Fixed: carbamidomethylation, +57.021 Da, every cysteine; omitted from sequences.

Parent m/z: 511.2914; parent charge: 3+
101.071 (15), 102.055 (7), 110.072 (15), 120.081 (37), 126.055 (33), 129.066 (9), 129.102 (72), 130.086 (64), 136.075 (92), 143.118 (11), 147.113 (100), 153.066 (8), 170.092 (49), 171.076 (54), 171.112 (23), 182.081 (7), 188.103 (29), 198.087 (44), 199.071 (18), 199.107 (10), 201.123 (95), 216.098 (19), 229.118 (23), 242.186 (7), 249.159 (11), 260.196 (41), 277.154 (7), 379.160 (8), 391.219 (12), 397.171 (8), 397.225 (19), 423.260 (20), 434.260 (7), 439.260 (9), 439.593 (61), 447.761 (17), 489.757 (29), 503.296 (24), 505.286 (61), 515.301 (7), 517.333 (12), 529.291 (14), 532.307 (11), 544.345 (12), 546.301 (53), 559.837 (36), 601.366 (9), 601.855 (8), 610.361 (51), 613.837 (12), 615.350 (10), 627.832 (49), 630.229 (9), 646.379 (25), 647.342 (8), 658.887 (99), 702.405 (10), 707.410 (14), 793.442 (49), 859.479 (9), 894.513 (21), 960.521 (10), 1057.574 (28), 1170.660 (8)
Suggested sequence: QSPTLQRNALYIK (prob. 99%)
Modified residues: none; Molecular formula: C68H114N20O20; Share of listed intensity explained: 60%; Cleavages seen: 8 of 12; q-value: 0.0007; Protein: Ubiquitin carboxyl-terminal hydrolase 14 (USP14, P54578); Residues: 301-313; Residues the ladder does not order: Q6-L10
Peak annotations:
101.071 15 a1
102.055 7 unassigned
110.072 15 unassigned
120.081 37 unassigned
126.055 33 unassigned
129.066 9 unassigned
129.102 72 y1-H2O
130.086 64 y1-NH3
136.075 92 Imm-Y
143.118 11 unassigned
147.113 100 y1
153.066 8 unassigned
170.092 49 unassigned
171.076 54 unassigned
171.112 23 int PT-CO
182.081 7 unassigned
188.103 29 a2
198.087 44 b2-H2O
199.071 18 b2-NH3
199.107 10 int PT
201.123 95 unassigned
216.098 19 b2
229.118 23 unassigned
242.186 7 y2-H2O
249.159 11 int LY-CO
260.196 41 y2
277.154 7 int LY
379.160 8 unassigned
391.219 12 unassigned
397.171 8 b4-NH3
397.225 19 unassigned
423.260 20 y3
434.260 7 unassigned
439.260 9 unassigned
439.593 61 y11^3
447.761 17 unassigned
489.757 29 b9-H2O^2
503.296 24 y8^2
505.286 61 precursor-H2O^3
515.301 7 unassigned
517.333 12 unassigned
529.291 14 unassigned
532.307 11 unassigned
544.345 12 unassigned
546.301 53 b10-H2O^2
559.837 36 y9^2
601.366 9 unassigned
601.855 8 unassigned
610.361 51 y10^2
613.837 12 unassigned
615.350 10 unassigned
627.832 49 b11-H2O^2
630.229 9 unassigned
646.379 25 unassigned
647.342 8 unassigned
658.887 99 y11^2
702.405 10 y12^2
707.410 14 unassigned
793.442 49 unassigned
859.479 9 unassigned
894.513 21 unassigned
960.521 10 unassigned
1057.574 28 unassigned
1170.660 8 unassigned

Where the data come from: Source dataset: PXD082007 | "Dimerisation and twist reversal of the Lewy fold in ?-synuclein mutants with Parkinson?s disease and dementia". The sample was taken from Homo sapiens. Recorded for this sample: material: brain; extract: sarkosyl-insoluble fraction; method: label-free LC-MS/MS, Q Exactive Plus. For digestion, trypsin was used. Fragmentation | HCD.